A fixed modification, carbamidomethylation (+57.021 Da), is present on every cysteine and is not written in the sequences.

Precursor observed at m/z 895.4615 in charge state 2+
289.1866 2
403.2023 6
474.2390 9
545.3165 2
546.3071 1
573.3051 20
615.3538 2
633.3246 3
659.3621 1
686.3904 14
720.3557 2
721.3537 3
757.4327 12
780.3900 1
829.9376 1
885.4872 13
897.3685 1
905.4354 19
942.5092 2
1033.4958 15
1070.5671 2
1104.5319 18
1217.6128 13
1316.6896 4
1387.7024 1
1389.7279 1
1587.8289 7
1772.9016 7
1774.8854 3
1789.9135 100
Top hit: MAK[+72.0211]AVLAQGQSSEQAAK
Confidence: 90%
Theoretical neutral mass: 1788.9040 Da
Explained intensity: 93%
Cleavages seen: 12 of 16
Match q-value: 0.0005
Organism: Mus musculus
Measured neutral mass: 1788.908 Da
Matched peaks: 1789.9135 is p; 573.3051 is b5; 905.4354 is y9; 1104.5319 is y11; 1033.4958 is y10; 686.3904 is b6; 1217.6128 is y12; 885.4872 is b8; 757.4327 is b7; 474.2390 is b4; 1587.8289 is y15; 403.2023 is b3; 1316.6896 is y13; 633.3246 is y6; 720.3557 is y7; 1070.5671 is b10; 289.1866 is y3; 545.3165 is a5; 942.5092 is b9; 829.9376 is y16^2; 1387.7024 is y14

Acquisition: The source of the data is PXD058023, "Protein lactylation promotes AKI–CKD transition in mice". The specimen is from Mus musculus. Sample conditions: material: kidney. Protease: trypsin. Acquired on timsTOF Pro. Fragment m/z values are singly charged equivalents where a charge could be assigned, and as recorded otherwise.